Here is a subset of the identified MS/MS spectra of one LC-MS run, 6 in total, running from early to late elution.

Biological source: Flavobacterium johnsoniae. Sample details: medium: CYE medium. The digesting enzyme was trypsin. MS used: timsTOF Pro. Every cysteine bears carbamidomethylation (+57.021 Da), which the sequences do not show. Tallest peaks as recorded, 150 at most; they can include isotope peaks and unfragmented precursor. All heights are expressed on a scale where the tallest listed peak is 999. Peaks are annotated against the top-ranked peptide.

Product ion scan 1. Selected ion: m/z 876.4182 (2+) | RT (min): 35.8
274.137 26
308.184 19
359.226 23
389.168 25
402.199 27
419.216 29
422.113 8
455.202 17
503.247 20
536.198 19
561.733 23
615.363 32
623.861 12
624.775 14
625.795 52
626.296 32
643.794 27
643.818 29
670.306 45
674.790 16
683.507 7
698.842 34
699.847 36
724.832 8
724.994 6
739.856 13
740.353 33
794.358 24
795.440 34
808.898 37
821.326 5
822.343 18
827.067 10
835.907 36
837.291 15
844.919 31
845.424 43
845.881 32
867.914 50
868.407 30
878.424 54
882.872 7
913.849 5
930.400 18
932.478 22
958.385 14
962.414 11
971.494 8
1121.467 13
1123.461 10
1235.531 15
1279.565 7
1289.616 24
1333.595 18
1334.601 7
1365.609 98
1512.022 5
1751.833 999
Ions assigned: 625.795 y11^2+, 1365.609 y12 +D, 739.856 y13^2+ +I, 274.137 b3 +TTA, 821.326 b8, 958.385 b9 +H, 1121.467 b10 +Y, 1333.595 b12 +LV, 402.199 y4-17, 674.790 y12-17^2+, 794.358 b15-18^2+, 930.400 a9, 867.914 p-17^2+, 1751.833 p, 626.296 y11^2+ isotope, 1334.601 b12 isotope
Peptide call: TTAIDM[Oxidation]GDHYLVNGTK
Confidence in the match: 90%
Runners-up: none
Mods: oxidation on M6
Chemical formula: C74H118N20O27S
Calculated monoisotopic mass: 1750.8196 Da
Order not fixed by the main ion series: T1-A3, M6-D8, L11-V12, N13-K16

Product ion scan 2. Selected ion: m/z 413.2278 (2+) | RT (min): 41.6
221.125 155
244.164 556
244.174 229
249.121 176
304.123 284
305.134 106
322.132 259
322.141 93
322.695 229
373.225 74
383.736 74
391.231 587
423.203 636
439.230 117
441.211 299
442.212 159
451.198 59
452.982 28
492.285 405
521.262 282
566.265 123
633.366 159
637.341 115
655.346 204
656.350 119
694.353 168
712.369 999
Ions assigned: 244.164 y2 +PK, 391.231 y3 +F, 492.285 y4 +T, 655.346 y5 +Y, 712.369 y6 +G, 373.225 y3-18, 637.341 y5-18, 694.353 y6-18, 322.141 int. GYT, 656.350 y5 isotope
Peptide call: LGYTFPK
Confidence in the match: 99%
Runners-up: none
Mods: none
Chemical formula: C41H60N8O10
Calculated monoisotopic mass: 824.4432 Da
Organism: Flavobacterium johnsoniae
Order not fixed by the main ion series: P6-K7

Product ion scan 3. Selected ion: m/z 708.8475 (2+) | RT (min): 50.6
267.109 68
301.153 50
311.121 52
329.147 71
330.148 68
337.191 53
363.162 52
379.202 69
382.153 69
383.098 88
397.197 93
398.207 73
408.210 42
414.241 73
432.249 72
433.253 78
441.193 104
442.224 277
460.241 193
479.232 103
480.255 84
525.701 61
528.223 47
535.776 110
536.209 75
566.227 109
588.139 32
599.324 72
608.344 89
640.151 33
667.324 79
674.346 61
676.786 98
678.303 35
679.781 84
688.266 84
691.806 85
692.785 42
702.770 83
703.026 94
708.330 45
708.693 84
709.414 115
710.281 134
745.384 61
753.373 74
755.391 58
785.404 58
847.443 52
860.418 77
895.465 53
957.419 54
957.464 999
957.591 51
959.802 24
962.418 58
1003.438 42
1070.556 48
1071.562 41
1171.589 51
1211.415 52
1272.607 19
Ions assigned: 745.384 y6, 860.418 y7 +D, 957.464 y8 +P, 479.232 y8^2+, 1070.556 y9 +L, 535.776 y9^2+, 1171.589 y10 +T, 460.241 b5, 329.147 b4-18, 442.224 b5-18, 753.373 b8-18, 432.249 a5, 1071.562 y9 isotope
Peptide call: GSTTLPDVEDINR
Confidence in the match: 90%
Runners-up: none
Mods: none
Chemical formula: C58H97N17O24
Calculated monoisotopic mass: 1415.6892 Da
Order not fixed by the main ion series: G1-T3, V8-R13

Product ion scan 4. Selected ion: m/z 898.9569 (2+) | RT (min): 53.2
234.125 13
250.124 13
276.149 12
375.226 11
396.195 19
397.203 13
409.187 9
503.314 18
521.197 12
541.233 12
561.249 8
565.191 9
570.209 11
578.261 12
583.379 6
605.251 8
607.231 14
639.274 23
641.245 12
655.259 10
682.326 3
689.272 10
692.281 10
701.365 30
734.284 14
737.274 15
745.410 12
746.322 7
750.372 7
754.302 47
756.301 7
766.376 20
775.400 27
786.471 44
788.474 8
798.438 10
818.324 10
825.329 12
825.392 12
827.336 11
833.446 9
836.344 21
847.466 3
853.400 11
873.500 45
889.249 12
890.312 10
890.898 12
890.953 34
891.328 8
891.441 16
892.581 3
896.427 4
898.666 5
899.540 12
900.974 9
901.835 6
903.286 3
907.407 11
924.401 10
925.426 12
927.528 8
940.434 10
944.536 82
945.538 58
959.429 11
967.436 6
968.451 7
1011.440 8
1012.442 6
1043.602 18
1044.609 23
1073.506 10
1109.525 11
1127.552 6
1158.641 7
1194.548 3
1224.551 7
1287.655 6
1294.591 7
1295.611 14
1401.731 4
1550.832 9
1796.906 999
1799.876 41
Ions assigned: 276.149 y2 +EK, 375.226 y3 +V, 503.314 y4 +K, 786.471 y7 +PSV, 873.500 y8 +S, 944.536 y9 +A, 1043.602 y10 +V, 1158.641 y11 +D, 1287.655 y12 +E, 1401.731 y13 +N, 701.365 y13^2+, 396.195 b3 +TFF, 639.274 b5 +NE, 754.302 b6 +D, 924.401 b8 +VA, 1011.440 b9 +S, 1294.591 b12 +PSV, 927.528 y9-17, 766.376 y14-17^2+, 737.274 b6-17, 836.344 b7-17, 1796.906 p, 409.187 int. FFN, 945.538 y9 isotope, 1012.442 b9 isotope, 1044.609 y10 isotope
Peptide call: TFFNEDVASPSVKVEK
Confidence in the match: 99%
Runners-up: none
Mods: none
Chemical formula: C81H125N19O27
Calculated monoisotopic mass: 1795.8992 Da
Organism: Flavobacterium johnsoniae
Order not fixed by the main ion series: T1-F3, P10-V12, E15-K16

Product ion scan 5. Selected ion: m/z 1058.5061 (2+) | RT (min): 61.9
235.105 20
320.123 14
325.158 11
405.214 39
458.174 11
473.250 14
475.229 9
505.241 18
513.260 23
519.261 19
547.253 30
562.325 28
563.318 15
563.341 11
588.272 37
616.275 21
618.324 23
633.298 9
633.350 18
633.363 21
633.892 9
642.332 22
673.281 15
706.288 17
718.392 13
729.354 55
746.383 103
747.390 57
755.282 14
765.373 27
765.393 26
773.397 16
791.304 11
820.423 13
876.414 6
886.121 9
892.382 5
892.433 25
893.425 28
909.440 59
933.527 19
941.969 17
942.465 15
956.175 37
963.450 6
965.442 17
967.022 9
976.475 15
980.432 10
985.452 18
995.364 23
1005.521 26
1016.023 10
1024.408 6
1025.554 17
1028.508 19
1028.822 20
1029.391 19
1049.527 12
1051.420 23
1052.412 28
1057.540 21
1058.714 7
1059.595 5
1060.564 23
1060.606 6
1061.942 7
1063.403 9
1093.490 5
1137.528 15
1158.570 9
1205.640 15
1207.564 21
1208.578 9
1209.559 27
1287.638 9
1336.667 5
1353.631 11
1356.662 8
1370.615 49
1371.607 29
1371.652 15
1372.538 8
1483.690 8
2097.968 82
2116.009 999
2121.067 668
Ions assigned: 562.325 y6, 633.363 y7 +A, 1207.564 y12, 1370.615 y13 +Y, 1483.690 y14 +I, 235.105 b2 +AY, 405.214 b4 +GI, 519.261 b5 +N, 633.298 b6 +N, 746.383 b7 +I, 909.440 b8 +Y, 616.275 b6-17, 729.354 b7-17, 892.433 b8-17, 963.450 b9-17, 718.392 a7, 2116.009 p, 747.390 b7 isotope, 1371.607 y13 isotope
Peptide call: AYGINNIYACEDVAGTGISK
Confidence in the match: 90%
Runners-up: none
Mods: only the fixed ones
Chemical formula: C91H142N24O32S
Calculated monoisotopic mass: 2114.9943 Da
Organism: Flavobacterium johnsoniae
Order not fixed by the main ion series: A1-Y2, G3-I4, A9-V13, G15-K20

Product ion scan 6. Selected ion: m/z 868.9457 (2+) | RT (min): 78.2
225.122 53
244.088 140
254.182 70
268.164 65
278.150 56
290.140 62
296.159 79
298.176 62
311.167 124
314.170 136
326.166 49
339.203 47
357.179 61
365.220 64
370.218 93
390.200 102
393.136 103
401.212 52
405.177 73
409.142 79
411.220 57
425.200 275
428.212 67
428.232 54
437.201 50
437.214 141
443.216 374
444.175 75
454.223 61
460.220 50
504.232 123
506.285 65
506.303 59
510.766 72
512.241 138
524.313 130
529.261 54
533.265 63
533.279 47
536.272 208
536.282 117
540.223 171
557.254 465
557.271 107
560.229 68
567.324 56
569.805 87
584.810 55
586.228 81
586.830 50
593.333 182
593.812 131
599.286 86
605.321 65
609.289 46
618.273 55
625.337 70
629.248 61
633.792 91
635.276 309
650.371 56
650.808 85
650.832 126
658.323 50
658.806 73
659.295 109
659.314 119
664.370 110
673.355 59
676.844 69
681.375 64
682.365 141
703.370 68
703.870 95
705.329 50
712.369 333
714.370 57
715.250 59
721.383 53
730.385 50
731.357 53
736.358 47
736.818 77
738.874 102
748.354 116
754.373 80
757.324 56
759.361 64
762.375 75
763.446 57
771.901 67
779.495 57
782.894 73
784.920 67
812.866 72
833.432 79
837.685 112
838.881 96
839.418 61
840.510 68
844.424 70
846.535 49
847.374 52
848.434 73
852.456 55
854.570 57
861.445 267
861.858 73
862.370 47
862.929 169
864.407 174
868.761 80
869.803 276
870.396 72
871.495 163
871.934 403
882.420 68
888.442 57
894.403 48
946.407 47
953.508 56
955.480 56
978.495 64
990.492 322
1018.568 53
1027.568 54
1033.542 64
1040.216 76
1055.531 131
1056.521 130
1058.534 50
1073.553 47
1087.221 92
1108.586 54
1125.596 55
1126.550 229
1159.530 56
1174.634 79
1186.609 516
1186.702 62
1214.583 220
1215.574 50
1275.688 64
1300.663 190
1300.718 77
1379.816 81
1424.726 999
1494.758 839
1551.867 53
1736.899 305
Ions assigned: 437.214 y3 +FDR, 536.282 y4 +V, 1055.531 y9, 1126.550 y10 +A, 712.369 y13^2+ +PLS, 1494.758 y14 +A, 314.170 b3 +EIA, 411.220 b4 +P, 524.313 b5 +L, 682.365 b7 +SA, 1300.663 b13, 703.370 y13-18^2+, 738.874 y14-18^2+, 225.122 b2-18, 296.159 b3-18, 506.303 b5-18, 593.333 b6-18, 664.370 b7-18, 721.383 b8-18, 298.176 int. PLS, 703.870 y13-18^2+ isotope
Peptide call: EIAPLSAGDSFLVFDR
Confidence in the match: 90%
Runners-up: none
Mods: none
Chemical formula: C79H121N19O25
Calculated monoisotopic mass: 1735.8781 Da
Order not fixed by the main ion series: E1-I2, G8-L12, F14-R16